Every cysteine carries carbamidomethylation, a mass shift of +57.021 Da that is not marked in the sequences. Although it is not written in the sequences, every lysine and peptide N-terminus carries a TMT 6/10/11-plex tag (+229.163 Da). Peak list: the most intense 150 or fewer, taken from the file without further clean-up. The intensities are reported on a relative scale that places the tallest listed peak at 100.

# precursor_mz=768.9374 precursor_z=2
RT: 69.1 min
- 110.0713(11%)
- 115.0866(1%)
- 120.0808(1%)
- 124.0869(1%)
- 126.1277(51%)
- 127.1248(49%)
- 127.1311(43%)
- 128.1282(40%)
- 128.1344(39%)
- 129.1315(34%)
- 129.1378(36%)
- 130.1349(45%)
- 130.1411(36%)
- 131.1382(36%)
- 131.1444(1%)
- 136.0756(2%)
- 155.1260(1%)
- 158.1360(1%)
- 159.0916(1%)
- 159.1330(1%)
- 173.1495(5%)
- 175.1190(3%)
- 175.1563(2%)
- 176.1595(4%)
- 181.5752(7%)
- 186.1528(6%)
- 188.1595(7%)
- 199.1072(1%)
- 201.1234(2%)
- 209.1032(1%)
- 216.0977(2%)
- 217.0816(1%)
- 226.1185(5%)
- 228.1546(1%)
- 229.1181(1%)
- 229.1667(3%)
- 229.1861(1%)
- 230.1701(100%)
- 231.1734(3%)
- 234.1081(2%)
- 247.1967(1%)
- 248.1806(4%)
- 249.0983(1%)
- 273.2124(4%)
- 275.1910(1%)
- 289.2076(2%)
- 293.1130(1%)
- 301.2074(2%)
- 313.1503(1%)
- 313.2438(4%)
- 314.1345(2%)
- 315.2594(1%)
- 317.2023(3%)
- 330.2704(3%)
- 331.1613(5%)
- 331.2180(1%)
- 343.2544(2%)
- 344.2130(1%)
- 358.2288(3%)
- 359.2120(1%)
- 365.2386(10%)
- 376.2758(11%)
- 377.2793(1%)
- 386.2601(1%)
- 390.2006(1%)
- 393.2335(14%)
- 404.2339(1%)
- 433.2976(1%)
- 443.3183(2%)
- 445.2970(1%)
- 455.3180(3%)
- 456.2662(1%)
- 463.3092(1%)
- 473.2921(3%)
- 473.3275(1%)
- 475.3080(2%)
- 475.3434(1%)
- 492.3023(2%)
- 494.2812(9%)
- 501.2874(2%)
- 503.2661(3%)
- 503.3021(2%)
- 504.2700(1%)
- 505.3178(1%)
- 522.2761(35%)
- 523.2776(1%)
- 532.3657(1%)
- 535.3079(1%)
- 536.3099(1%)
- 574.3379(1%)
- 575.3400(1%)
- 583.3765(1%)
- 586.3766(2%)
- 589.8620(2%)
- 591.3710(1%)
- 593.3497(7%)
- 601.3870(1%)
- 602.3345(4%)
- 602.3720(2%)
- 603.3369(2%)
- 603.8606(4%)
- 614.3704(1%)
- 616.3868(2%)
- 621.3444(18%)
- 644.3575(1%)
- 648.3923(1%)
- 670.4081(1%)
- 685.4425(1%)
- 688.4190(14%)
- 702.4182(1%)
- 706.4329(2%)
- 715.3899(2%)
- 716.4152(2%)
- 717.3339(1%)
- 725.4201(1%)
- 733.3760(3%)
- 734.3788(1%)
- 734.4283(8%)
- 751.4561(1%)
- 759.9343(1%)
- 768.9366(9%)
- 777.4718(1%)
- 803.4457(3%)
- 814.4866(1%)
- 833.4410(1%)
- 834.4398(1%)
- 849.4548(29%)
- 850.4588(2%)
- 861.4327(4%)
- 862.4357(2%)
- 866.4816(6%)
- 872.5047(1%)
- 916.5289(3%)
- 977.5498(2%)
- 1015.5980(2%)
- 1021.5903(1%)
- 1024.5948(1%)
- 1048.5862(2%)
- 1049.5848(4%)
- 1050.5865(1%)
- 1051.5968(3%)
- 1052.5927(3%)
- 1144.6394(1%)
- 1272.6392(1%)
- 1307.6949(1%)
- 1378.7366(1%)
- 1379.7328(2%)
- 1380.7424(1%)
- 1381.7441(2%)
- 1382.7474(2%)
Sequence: YEVLSNPEK [very strong]
Modified residues: only the fixed ones; Calculated mass: 1535.8601 Da; Precursor error: +0.1 ppm; Protein's organism: Mus musculus; Specificity: one end was not made by the enzyme; Order not fixed by the main ion series: none
Peak annotations:
| m/z | ion |
|---|---|
| 126.1277 | reporter ion |
| 127.1248 | reporter ion |
| 127.1311 | reporter ion |
| 128.1282 | reporter ion |
| 128.1344 | reporter ion |
| 129.1315 | reporter ion |
| 129.1378 | reporter ion |
| 130.1349 | reporter ion |
| 130.1411 | reporter ion |
| 131.1382 | reporter ion |
| 131.1444 | reporter ion |
| 136.0756 | imm. Y |
| 230.1701 | intact tag |
| 231.1734 | intact tag 13C |
| 365.2386 | a1 |
| 376.2758 | y1 |
| 377.2793 | y1 13C |
| 393.2335 | b1 |
| 494.2812 | a2 |
| 505.3178 | y2 |
| 522.2761 | b2 |
| 523.2776 | b2 13C |
| 593.3497 | a3 |
| 602.3720 | y3 |
| 621.3444 | b3 |
| 706.4329 | a4 |
| 716.4152 | y4 |
| 734.4283 | b4 |
| 759.9343 | p-H2O++ |
| 768.9366 | p++ |
| 803.4457 | y5 |
| 916.5289 | y6 |
| 1015.5980 | y7 |
| 1144.6394 | y8 |

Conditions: Species sampled: Mus musculus. Experimental condition: strain: C57BL/6J background; material: hippocampus; time: postnatal day 20; extract: total proteome (phospho-enrichment flow-through), high-pH reversed-phase fraction; tmt mix: 5 control and 5 Ndr1/2 double knockout hippocampi; fraction: high-pH fraction 4. Protease used: trypsin. Instrument: Orbitrap Eclipse, HCD.